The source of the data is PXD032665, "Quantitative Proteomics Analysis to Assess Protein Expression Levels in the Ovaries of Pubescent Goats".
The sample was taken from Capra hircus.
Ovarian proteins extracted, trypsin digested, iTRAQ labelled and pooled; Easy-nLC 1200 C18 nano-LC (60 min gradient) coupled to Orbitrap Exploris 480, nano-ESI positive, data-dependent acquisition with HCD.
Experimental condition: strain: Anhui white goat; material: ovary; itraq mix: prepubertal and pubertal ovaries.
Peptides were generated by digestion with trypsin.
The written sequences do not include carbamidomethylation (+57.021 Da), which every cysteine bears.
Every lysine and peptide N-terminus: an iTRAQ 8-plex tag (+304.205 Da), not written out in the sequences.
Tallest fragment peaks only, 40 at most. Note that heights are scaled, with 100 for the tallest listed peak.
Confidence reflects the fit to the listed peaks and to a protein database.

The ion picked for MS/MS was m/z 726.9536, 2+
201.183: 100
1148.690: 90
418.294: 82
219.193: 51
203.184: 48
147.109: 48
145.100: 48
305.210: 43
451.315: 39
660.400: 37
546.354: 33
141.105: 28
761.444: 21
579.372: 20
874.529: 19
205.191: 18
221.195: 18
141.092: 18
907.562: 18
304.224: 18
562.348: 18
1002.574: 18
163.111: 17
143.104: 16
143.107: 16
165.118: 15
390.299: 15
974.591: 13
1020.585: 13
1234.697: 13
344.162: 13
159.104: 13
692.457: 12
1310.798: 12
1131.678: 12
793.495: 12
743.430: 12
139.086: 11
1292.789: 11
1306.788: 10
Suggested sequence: IQNTLQK
Certainty: 0.99
Modified residues: only the fixed ones
Cleavages seen: 6 of 6
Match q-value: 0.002
Order not fixed by the main ion series: none
Annotated peaks:
305.210,intact tag
390.299,a1
418.294,b1
451.315,y1
546.354,b2
562.348,y2-NH3
579.372,y2
660.400,b3
692.457,y3
743.430,b4-H2O
761.444,b4
793.495,y4
874.529,b5
907.562,y5
974.591,a6
1002.574,b6